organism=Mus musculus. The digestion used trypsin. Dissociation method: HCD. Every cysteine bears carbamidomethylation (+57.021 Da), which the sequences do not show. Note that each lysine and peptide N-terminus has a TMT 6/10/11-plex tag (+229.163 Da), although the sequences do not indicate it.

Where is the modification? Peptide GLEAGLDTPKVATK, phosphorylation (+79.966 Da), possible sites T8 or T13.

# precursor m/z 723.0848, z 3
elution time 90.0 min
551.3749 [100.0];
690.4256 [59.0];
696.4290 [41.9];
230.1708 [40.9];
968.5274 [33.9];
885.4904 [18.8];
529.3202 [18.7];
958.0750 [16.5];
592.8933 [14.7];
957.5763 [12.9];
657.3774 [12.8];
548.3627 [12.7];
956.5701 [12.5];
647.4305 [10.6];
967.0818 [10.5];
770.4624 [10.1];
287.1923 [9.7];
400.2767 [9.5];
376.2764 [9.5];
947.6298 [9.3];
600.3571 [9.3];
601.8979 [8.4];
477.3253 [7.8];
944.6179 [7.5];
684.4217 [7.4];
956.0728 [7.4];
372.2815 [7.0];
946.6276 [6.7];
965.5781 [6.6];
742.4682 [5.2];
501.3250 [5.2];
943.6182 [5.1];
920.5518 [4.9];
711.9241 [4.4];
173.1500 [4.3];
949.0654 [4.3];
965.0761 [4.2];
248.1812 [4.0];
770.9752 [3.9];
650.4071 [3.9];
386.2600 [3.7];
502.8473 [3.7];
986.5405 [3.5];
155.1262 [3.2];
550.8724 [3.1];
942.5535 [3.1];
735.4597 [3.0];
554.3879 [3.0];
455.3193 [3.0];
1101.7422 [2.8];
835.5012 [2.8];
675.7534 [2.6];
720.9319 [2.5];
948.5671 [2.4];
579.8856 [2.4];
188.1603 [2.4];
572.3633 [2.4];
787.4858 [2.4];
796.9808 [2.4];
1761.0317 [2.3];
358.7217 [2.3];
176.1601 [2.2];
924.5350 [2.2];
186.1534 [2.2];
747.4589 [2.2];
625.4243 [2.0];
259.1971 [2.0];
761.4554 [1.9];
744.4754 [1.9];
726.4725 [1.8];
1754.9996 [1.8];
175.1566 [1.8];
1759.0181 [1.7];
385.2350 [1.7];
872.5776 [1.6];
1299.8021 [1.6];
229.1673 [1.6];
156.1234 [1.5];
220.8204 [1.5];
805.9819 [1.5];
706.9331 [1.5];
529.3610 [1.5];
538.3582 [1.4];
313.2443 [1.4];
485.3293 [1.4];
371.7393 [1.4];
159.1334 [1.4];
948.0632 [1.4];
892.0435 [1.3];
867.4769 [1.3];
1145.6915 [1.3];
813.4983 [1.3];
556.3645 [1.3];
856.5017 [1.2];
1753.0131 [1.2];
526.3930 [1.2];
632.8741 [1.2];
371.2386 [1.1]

GLEAGLDT[Phospho]PKVATK, modified at T8. The ions y3 at 548.3627, y6(2+) at 551.3749 and y4 at 647.4305 fit T8 and not T13.

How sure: firm, 99%
Peak assignments: 551.3749 -> y6(2+), 690.4256 -> precursor-H3PO4(3+), 230.1708 -> intact tag, 968.5274 -> b8-H3PO4, 885.4904 -> b7, 529.3202 -> b3, 592.8933 -> y7-H3PO4(2+), 657.3774 -> b5, 548.3627 -> y3, 647.4305 -> y4, 770.4624 -> b6, 287.1923 -> b1, 400.2767 -> b2, 376.2764 -> y1, 600.3571 -> b4, 477.3253 -> y2, 372.2815 -> a2, 742.4682 -> a6, 501.3250 -> a3, 711.9241 -> b10-H3PO4(2+), 770.9752 -> y11-H3PO4(2+), 650.4071 -> y8-H3PO4(2+), 502.8473 -> y5(2+), 735.4597 -> y10-H3PO4(2+), 554.3879 -> internal PKV, 455.3193 -> internal PK, 1101.7422 -> y6, 835.5012 -> y12-H3PO4(2+), 572.3633 -> a4, 796.9808 -> b12-H3PO4(2+), 625.4243 -> internal PKVA, 259.1971 -> a1, 761.4554 -> b11-H3PO4(2+), 726.4725 -> internal PKVAT, 1299.8021 -> y8-H3PO4, 892.0435 -> y13-H3PO4(2+), 867.4769 -> b7-H2O, 632.8741 -> y7-H2O(2+)